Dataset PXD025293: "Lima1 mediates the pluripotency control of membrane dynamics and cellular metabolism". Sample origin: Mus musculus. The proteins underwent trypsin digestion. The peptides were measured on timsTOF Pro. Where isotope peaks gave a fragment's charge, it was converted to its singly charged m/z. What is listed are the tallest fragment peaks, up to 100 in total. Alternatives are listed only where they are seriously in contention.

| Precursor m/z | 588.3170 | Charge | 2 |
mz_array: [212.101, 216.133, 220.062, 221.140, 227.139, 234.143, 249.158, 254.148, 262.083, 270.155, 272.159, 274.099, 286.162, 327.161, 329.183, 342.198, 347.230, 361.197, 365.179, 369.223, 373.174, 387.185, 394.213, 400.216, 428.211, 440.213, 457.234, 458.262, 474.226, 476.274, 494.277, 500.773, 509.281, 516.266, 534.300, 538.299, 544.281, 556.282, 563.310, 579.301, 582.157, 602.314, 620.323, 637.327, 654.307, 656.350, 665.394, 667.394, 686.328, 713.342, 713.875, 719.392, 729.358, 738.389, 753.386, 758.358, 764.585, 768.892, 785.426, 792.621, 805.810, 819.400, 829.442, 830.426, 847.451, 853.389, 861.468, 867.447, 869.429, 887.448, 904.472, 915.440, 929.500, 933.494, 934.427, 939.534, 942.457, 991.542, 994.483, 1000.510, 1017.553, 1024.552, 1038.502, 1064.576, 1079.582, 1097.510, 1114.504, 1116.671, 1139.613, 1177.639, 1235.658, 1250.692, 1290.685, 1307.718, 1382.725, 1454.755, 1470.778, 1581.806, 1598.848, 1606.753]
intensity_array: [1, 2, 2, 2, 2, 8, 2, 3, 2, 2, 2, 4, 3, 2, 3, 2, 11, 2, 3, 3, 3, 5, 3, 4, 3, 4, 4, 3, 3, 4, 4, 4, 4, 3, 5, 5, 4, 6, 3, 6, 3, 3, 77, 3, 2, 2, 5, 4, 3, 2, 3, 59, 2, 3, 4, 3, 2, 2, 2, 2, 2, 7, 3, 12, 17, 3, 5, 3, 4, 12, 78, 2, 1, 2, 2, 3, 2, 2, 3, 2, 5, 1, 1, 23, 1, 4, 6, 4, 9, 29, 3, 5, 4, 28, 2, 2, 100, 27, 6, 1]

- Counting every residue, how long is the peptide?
  12 amino acid residues.

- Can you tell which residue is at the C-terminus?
  That is lysine (K).

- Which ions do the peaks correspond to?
  y2 234.143
y3 347.230
y4 476.274
y6 620.323
y7 719.392
y8 847.451
y9 904.472
y10 1017.553
y10^2+ 509.281
b3 272.159
b4 329.183
b5 457.234
y2-H2O 216.133
y4-H2O 458.262
y5-NH3 516.266
y6-H2O 602.314
y8-H2O 829.442
y8-NH3 830.426
y9-NH3 887.448
y10-NH3^2+ 500.773
b3-H2O 254.148
b5-NH3 440.213
b6-H2O 538.299
parent-H2O^2+ 579.301
int VSGE 373.174
int SGEL 387.185
int TLGQ 400.216

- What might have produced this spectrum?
  #1 GTLGQVSGELSK [firm, 99%]

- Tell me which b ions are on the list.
  b3, b4 and b5.

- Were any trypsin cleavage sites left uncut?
  No.